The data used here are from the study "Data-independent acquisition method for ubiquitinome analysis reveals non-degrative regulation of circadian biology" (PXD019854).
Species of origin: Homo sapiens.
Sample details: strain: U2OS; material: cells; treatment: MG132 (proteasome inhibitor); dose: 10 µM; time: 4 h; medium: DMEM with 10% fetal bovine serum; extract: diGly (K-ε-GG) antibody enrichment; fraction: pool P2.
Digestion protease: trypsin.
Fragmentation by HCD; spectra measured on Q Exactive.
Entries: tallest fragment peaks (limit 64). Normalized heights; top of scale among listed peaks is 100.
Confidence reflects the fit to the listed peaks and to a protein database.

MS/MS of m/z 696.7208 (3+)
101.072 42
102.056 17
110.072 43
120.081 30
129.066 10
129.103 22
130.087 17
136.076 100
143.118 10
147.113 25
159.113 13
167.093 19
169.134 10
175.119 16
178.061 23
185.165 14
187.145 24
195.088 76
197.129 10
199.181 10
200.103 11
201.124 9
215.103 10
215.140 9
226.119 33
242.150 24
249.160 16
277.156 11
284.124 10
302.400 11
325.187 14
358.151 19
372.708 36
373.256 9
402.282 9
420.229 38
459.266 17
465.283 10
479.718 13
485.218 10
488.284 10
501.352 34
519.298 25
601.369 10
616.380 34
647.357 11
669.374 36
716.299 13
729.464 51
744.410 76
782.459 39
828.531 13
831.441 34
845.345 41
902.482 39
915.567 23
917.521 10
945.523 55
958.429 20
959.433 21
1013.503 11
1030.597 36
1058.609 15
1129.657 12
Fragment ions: y1+ +K at 147.11 | y3+ +C[+57.0215]L at 420.23 | y4+ +V at 519.30 | y5+ +Q at 647.36 | y6+ +P at 744.41 | y6++ at 372.71 | y7+ +S at 831.44 | y8+ +A at 902.48 | b2+ +IT at 215.14 | b4+ +LH at 465.28 | b6+ +GF at 669.37 | b7+ +I at 782.46 | b8+ +Y at 945.52 | b9+ +L at 1058.61 | y1-H2O+ at 129.10 | y1-NH3+ at 130.09 | y9-NH3+ at 1013.50 | b2-H2O+ at 197.13 | a2+ at 187.15 | a8+ at 917.52 | int. QA at 200.10 | int. PQ at 226.12 | int. LQ at 242.15 | int. IY-CO at 249.16 | int. IY at 277.16 | int. PQV at 325.19 | int. PQVC[+57.0215] at 485.22 | immonium Q at 101.07 | immonium H at 110.07 | immonium F at 120.08 | immonium Y at 136.08
Interpretation: ITLHGFIYLQASPQVC[+57.0215]LK, fairly high
Modified residues: carbamidomethylation on C16
Formula: C97H154N24O25S
Calculated mass: 2087.1238 Da
Error: +8.0 ppm
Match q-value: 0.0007
Neutral mass: 2087.141 Da
Looks chimeric with: GHYTEGAELVDSVLDVVRK [z=3] - b2+ at 195.09 | b3+ at 358.15 | y3+ at 402.28 | y4+ at 501.35 | y5+ at 616.38 | b7+ at 716.30 | y6+ at 729.46 | y7+ at 828.53 | b8+ at 845.35 | y8+ at 915.57 | b9+ at 958.43 | y9+ at 1030.60 | y10+ at 1129.66